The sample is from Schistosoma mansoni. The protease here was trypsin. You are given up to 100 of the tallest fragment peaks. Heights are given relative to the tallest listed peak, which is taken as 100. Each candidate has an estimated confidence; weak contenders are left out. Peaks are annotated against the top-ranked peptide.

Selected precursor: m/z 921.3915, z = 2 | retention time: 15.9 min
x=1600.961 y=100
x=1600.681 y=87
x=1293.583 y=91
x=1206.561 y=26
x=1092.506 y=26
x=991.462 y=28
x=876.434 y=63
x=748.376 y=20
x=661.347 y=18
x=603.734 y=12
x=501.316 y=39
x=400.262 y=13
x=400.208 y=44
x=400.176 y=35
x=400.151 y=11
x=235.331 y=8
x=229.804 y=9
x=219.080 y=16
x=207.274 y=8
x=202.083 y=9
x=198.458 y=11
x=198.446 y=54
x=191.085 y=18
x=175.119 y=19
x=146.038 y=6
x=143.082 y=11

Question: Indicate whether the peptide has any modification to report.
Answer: Yes, the following: carbamidomethylation on C12.

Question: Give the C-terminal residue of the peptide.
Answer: Arginine, i.e. R.

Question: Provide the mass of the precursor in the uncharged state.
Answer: 1840.768 Da, where the mass equals 2 times (m/z − 1.00728).

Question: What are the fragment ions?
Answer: y1 +R (175.119), y4 +PTK (501.316), y5 +C(+57.02) (661.347), y6 +S (748.376), y7 +Q (876.434), y8 +D (991.462), y9 +T (1092.506), y10 +N (1206.561), y11 +S (1293.583), b2 +SM (219.080), a2 (191.085), NS internal (202.083)

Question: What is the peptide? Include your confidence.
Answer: SMNSESNTDQSC(+57.02)PTKR
Probability: 99%

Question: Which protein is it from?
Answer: TMF_TATA_bd domain-containing protein (A0A3Q0KU06), residues 245 to 260.

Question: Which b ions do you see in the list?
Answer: b2.

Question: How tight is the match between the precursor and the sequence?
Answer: Calc. m/z 921.3913, error +0.3 ppm.